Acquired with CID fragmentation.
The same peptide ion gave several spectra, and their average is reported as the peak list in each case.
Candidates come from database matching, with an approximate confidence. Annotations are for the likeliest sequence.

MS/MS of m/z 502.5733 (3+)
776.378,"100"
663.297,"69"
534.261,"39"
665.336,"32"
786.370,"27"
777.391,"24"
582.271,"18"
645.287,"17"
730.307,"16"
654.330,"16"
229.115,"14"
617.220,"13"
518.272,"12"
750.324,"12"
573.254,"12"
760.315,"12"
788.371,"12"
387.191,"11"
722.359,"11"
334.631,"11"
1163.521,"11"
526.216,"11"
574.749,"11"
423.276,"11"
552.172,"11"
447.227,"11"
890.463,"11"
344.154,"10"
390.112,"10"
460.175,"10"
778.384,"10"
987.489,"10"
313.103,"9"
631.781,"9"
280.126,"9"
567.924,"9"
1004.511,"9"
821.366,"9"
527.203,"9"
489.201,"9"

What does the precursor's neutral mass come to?
1504.698 Da, calculated as (m/z − 1.00728) × 3.

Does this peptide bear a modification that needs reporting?
Yes (carbamidomethylation on C4).

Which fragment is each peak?
447.227 y3 +HYK, 534.261 y4 +S, 663.297 y5 +E, 776.378 y6 +L, 1163.521 y9 +C[+57.0215]NI, 582.271 y9²⁺, 229.115 b2 +VE, 617.220 b5 +NC[+57.0215]N, 730.307 b6 +I, 645.287 y5-H2O, 777.391 y6+i, 778.384 y6+2i

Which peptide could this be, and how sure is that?
VENC[+57.0215]NILESHYK (confidence 99%)

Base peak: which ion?
That's y6 at m/z 776.378, in other words the last 6 residues (LESHYK), charge 1+.

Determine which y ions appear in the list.
y3, y4, y5, y6 and y9.

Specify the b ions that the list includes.
b2, b5 and b6.